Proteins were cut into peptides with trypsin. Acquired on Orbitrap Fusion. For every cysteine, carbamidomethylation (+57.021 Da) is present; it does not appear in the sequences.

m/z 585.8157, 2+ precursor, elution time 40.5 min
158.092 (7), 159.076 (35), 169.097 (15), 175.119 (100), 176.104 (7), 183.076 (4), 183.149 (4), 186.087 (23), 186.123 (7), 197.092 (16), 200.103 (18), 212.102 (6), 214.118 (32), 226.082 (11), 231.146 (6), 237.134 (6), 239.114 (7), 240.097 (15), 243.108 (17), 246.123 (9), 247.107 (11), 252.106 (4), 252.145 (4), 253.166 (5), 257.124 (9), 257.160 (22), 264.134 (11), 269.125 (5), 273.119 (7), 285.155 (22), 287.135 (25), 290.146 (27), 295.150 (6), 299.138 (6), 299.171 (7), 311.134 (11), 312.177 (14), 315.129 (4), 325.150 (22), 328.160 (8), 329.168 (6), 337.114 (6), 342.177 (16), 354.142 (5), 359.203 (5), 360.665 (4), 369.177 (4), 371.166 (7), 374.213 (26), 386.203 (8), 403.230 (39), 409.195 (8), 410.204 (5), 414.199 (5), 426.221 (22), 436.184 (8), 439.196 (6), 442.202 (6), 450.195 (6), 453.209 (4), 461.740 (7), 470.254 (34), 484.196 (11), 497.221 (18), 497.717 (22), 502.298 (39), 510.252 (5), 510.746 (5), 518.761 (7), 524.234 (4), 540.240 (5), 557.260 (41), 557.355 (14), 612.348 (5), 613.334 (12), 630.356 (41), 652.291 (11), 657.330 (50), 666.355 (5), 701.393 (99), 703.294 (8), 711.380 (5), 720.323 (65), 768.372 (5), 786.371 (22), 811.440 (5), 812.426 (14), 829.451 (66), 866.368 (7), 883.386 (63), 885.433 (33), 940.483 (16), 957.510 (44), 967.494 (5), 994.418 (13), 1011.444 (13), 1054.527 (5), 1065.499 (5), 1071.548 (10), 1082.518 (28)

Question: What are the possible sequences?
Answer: VNQQAQVIDR - secure, 99%

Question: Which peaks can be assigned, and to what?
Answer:
175.119 y1
701.393 y6
829.451 y7
957.510 y8
630.356 y5
403.230 y3
502.298 y4
470.254 y8-H2O++
214.118 b2
290.146 y2
325.150 b3-NH3
200.103 internal QA
243.108 internal NQ
342.177 b3
197.092 b2-NH3
940.483 y8-NH3
812.426 y7-NH3
613.334 y5-NH3
1071.548 y9
257.124 internal QQ
386.203 y3-NH3
328.160 internal QQA
186.123 a2
158.092 y1-NH3
371.166 internal NQQ
299.171 internal AQV
273.119 y2-NH3
442.202 internal NQQA
811.440 y7-H2O
612.348 y5-H2O
1054.527 y9-NH3
453.209 b4-NH3
Probably co-isolated: SAQYYMNHR (2+, m/z 585.26): b2 159.076, b3 287.135, y2 312.177, y3 426.221, b4 450.195, y4 557.260, y5 720.323, y6 883.386, y7 1011.444